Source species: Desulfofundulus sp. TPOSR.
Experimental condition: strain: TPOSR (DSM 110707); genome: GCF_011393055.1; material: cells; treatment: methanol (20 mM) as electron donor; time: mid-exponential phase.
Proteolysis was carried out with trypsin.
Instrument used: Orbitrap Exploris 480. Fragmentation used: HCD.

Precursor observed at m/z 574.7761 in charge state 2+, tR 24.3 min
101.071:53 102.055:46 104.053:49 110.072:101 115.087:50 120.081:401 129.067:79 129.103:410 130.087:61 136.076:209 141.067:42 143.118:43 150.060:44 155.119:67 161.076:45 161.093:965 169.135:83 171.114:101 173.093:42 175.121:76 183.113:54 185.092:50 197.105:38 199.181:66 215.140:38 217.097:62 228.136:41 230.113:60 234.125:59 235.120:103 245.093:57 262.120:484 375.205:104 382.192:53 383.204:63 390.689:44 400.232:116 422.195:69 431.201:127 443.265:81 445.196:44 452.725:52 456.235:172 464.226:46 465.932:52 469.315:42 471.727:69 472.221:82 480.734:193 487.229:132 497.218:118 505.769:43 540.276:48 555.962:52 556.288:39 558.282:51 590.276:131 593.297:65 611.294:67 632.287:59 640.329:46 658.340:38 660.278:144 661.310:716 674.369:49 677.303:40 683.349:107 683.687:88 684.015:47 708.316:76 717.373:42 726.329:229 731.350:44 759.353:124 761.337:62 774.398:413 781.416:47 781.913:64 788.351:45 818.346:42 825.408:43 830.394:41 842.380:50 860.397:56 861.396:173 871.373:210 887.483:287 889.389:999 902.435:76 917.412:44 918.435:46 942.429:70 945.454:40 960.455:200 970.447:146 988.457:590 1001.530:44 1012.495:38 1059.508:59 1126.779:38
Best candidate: GATPHFDYVAA
Probability correct: 0.99
Modifications: none | Formula: C53H73N13O16 | Mass error: +6.8 ppm | Backbone bonds with an ion: 8 of 10 | Measured neutral mass: 1147.538 Da | Cleavage: one end was not made by the enzyme | Order not shown by the fragments: G1-A2, P4-H5
Annotation:
101.071	a2
110.072	immonium H
120.081	immonium F
129.067	b2
136.076	immonium Y
161.093	y2
230.113	b3
382.192	internal PHF
445.196	b8 2+
464.226	b5
497.218	internal PHFD
611.294	b6
660.278	internal PHFDY
708.316	b7-H2O
726.329	b7
759.353	internal PHFDYV
861.396	a8
871.373	b8-H2O
889.389	b8
960.455	a9
970.447	b9-H2O
988.457	b9
1059.508	b10